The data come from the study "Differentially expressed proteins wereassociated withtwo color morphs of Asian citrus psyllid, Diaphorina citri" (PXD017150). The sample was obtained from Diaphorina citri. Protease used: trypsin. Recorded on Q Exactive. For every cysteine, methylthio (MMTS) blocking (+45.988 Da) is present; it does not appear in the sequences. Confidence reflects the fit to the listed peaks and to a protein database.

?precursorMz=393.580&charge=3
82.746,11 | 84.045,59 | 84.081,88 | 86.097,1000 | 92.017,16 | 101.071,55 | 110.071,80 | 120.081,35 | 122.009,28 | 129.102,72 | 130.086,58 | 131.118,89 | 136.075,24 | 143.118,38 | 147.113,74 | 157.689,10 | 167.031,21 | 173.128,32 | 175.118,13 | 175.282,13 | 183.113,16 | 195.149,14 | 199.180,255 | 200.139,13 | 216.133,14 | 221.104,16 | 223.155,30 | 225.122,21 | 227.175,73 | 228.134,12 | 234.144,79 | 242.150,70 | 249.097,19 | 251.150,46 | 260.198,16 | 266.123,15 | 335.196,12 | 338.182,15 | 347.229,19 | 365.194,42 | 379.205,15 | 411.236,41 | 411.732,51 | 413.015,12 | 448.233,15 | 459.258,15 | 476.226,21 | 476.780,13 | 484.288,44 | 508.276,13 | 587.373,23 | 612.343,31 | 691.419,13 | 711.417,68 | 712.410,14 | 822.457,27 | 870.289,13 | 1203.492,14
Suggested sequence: LLLQVQHISK
Chance of being right: 99%
Modifications: none; Molecular formula: C54H95N15O14; Calculated monoisotopic mass: 1177.7183 Da; Matched intensity: 78%; Backbone bonds with an ion: 7 of 9; Species: Diaphorina citri; Neutral mass: 1177.718 Da; Residues whose order the peaks leave open: L3-Q4
Assigned peaks:
84.045 immonium Q-NH3
84.081 immonium K-NH3
86.097 immonium L/I
101.071 immonium Q
110.071 immonium H
129.102 y1-H2O
130.086 y1-NH3
147.113 y1
199.180 a2
200.139 int. QV-CO
216.133 y2-H2O
223.155 int. HI-CO
227.175 b2
228.134 int. QV
234.144 y2
242.150 int. LQ
251.150 int. HI
266.123 int. QH
338.182 int. HIS
347.229 y3
365.194 int. VQH
379.205 int. QHI
411.236 y7-H2O++
476.780 y8++
484.288 y4
612.343 y5
711.417 y6